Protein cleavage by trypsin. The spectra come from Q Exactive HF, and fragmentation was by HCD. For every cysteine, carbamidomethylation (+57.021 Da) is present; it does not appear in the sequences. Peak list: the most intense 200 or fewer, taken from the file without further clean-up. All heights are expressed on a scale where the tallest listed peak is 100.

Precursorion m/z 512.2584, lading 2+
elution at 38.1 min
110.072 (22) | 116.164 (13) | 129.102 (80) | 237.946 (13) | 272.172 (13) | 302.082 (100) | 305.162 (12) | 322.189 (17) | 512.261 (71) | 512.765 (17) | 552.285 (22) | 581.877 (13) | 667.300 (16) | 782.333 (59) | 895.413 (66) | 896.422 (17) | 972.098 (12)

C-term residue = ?
R = arginine.

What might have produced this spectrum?
1) KLDDTEFR: confident

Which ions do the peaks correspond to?
305.16,y2-NH3+
322.19,y2+
512.26,p++
512.77,p++ iso1
552.29,y4+
667.30,y5+
782.33,y6+
895.41,y7+
896.42,y7+ iso1

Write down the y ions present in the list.
y2, y4, y5, y6 and y7.

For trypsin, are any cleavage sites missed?
1: after K1.